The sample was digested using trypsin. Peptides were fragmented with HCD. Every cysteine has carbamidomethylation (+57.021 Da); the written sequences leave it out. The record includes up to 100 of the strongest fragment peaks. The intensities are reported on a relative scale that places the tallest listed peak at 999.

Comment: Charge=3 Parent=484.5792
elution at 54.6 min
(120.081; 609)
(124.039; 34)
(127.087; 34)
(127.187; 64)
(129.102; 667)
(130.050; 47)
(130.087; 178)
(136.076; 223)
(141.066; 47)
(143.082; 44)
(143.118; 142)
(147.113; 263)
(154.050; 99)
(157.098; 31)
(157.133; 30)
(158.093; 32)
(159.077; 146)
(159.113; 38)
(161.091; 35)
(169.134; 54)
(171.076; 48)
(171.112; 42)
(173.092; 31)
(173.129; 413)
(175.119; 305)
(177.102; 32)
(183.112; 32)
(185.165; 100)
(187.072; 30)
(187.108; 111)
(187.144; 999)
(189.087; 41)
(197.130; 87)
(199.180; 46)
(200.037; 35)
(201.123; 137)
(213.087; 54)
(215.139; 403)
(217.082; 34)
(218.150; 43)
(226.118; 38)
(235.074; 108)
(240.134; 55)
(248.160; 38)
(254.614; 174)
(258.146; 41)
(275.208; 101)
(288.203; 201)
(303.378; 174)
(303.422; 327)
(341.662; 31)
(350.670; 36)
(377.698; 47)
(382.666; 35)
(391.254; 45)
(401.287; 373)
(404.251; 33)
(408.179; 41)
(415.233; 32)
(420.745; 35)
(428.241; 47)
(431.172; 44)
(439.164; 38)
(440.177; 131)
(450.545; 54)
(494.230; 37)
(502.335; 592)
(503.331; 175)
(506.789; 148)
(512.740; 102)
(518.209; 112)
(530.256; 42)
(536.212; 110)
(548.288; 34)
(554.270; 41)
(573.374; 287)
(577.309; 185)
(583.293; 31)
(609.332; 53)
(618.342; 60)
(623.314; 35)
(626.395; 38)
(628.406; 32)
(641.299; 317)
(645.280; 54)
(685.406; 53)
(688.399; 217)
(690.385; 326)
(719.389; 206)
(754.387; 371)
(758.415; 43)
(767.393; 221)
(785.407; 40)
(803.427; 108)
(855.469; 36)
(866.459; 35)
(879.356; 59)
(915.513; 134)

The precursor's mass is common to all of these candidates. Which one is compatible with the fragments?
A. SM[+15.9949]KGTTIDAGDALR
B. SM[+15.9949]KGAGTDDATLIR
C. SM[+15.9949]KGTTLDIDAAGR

Best fit: B
The matched b and y ions number 4 for A, 12 for B and 3 for C.

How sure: 99%
Fragment ions:
502.34: y4
401.29: y3
175.12: y1
573.37: y5
688.40: y6
288.20: y2
440.18: b9++
803.43: y7
235.07: b2
879.36: b9
609.33: y12++
171.08: b2-CH4SO
431.17: b9-H2O++
785.41: y7-H2O
382.67: b8++
158.09: y1-NH3